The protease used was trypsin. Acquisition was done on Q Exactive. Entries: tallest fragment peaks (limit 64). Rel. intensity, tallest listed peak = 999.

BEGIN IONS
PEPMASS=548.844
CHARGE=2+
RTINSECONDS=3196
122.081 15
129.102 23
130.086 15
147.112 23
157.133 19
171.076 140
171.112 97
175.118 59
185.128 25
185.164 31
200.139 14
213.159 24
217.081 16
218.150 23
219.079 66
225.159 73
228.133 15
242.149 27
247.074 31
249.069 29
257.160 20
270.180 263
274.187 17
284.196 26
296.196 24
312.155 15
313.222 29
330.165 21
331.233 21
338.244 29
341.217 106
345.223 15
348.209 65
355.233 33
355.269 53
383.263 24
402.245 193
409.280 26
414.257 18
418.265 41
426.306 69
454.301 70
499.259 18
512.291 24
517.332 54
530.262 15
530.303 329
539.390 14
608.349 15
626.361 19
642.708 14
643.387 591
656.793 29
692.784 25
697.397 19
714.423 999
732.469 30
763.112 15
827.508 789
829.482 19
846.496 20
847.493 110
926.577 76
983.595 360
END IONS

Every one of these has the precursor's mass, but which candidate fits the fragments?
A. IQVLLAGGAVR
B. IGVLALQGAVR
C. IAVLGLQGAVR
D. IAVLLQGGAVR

Choice B, IGVLALQGAVR. b and y ions with a match: 10 for A, 15 for B, 10 for C and 7 for D.

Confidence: firm
Fragment ions:
mz,ion
157.133,internal LA-28
171.112,b2
175.118,y1
185.128,internal LA
185.164,internal VL-28
213.159,internal VL
228.133,internal GAV
242.149,internal LQ
257.160,y2-17
270.180,b3
274.187,y2
284.196,internal VLA
341.217,internal GVLA
345.223,y3
355.269,a4
383.263,b4
402.245,y4
414.257,y8^2
426.306,a5
454.301,b5
530.303,y5
626.361,y6-17
643.387,y6
697.397,y7-17
714.423,y7
827.508,y8
926.577,y9
983.595,y10